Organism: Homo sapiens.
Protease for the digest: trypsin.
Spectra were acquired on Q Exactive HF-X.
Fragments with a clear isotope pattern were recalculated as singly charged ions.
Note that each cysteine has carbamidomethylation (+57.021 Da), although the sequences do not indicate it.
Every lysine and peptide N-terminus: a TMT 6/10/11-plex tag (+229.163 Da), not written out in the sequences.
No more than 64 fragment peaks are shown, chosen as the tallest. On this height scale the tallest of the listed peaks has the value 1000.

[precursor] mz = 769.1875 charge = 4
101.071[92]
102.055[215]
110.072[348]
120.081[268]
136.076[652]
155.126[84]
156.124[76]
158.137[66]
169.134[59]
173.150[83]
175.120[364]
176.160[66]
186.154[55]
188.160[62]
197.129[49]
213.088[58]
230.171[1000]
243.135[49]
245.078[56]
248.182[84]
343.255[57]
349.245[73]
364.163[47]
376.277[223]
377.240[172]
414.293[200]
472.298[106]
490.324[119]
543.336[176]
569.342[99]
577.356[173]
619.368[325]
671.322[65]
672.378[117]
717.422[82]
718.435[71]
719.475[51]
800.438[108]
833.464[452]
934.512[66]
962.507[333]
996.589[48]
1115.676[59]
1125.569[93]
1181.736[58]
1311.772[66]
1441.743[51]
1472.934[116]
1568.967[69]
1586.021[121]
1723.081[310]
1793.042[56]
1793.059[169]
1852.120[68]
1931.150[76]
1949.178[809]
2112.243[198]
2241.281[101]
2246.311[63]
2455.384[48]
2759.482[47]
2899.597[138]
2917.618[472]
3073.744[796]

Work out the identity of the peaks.
175.120	y1
1115.676	y7
1472.934	y8
1586.021	y9
1723.081	y10
1852.120	y11
1949.178	y12
2112.243	y13
2241.281	y14
2455.384	y16
377.240	b1
490.324	b2
619.368	b3
718.435	b4
833.464	b5
962.507	b6
1125.569	b7
1931.150	y12-H2O
349.245	a1
934.512	a6
3073.744	prec
243.135	LE internal
245.078	DE internal
364.163	PEH internal
101.071	imm. Q
102.055	imm. E
110.072	imm. H
120.081	imm. F
136.076	imm. Y
230.171	cleaved tag

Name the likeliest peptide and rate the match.
FLEVDEYPEHIKNLVQKER (confidence 99%)

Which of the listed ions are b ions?
b1, b2, b3, b4, b5, b6 and b7.